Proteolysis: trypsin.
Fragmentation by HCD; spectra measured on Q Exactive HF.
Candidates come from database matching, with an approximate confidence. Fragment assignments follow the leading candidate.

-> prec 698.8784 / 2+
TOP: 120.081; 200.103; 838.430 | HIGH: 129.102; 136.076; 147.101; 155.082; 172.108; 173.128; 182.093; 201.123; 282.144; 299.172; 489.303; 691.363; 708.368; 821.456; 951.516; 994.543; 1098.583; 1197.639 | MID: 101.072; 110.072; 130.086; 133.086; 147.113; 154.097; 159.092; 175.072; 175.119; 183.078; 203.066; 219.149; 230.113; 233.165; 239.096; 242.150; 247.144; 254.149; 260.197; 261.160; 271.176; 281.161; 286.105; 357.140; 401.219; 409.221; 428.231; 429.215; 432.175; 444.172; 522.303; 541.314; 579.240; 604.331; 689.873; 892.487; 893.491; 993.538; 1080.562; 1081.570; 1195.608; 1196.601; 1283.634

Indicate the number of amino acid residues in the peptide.
The peptide has 12 residues.

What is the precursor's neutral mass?
The calculation (m/z − 1.00728) × 2 returns 1395.742 Da.

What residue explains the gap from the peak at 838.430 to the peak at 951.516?
Gap 113.086: leucine or isoleucine (L/I), residue mass 113.084.

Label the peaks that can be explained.
147.113 y1 +K, 260.197 y2 +I, 489.303 y4 +TQ, 604.331 y5 +D, 691.363 y6 +S, 838.430 y7 +F, 951.516 y8 +L, 1098.583 y9 +F, 200.103 b2 +QA, 299.172 b3 +V, 129.102 y1-H2O, 130.086 y1-NH3, 182.093 b2-H2O, 183.078 b2-NH3, 281.161 b3-H2O, 282.144 b3-NH3, 428.231 b4-H2O, 429.215 b4-NH3, 541.314 b5-H2O, 101.072 a1, 172.108 a2, 271.176 a3, 689.873 precursor-H2O 2+, 175.072 SD-CO internal, 203.066 SD internal, 219.149 VF-CO internal, 230.113 TQ internal, 233.165 FL-CO internal, 242.150 QI internal, 247.144 VF internal, 261.160 FL internal, 432.175 SDTQ internal, 120.081 immonium F

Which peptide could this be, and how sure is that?
QAVFLFSDTQIK, probability 0.99